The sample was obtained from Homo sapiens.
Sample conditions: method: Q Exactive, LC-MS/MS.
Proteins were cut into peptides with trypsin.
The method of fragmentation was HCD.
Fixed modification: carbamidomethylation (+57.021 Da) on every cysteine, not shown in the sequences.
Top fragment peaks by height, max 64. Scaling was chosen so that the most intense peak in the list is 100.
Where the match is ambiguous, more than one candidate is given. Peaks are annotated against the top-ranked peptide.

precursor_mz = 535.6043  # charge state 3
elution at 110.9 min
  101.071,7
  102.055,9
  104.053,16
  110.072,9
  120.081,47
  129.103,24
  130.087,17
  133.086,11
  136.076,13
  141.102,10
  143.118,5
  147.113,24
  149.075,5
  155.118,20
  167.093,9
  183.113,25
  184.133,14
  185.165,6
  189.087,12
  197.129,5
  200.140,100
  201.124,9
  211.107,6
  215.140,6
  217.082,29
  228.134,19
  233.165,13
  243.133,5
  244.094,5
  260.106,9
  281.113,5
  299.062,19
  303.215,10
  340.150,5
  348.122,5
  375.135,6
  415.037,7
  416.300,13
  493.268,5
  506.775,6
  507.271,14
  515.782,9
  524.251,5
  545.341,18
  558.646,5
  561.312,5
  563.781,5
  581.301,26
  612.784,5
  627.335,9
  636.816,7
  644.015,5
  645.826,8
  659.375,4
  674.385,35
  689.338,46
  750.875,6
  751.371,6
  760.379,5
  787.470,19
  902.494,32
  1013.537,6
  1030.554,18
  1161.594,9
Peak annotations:
  200.140 a2
  689.338 y11(2+)
  674.385 y5
  902.494 y7
  217.082 internal-SE
  581.301 y9(2+)
  183.113 internal-LS-H2O
  129.103 y1-H2O
  147.113 y1
  228.134 b2
  787.470 y6
  545.341 y4
  1030.554 y8
  130.087 y1-NH3
  104.053 immonium M
  507.271 y8-NH3(2+)
  416.300 y3
  189.087 internal-SE-CO
  303.215 y2
  1161.594 y9
  515.782 y8(2+)
  260.106 internal-MQ
  201.124 internal-LS
  102.055 immonium E
  645.826 y10(2+)
  636.816 y10-H2O(2+)
  101.071 immonium Q
  215.140 internal-LE-CO
  1013.537 y8-NH3
  375.135 internal-MQD
  506.775 y8-H2O(2+)
  211.107 b2-NH3
  244.094 internal-QD
  243.133 internal-LE
  348.122 internal-SEM
Peptide call: NLSEMQDLEEIRK, almost certain
Formula: C66H113N19O25S | Calculated monoisotopic mass: 1603.7876 Da | Explained intensity: 69% | From protein: ATP-binding cassette sub-family A member 6 (ABCA6, Q8N139) | Position in protein: 544-556 | Taxon: Homo sapiens | Measured neutral mass: 1603.791 Da | Order not shown by the fragments: N1-L2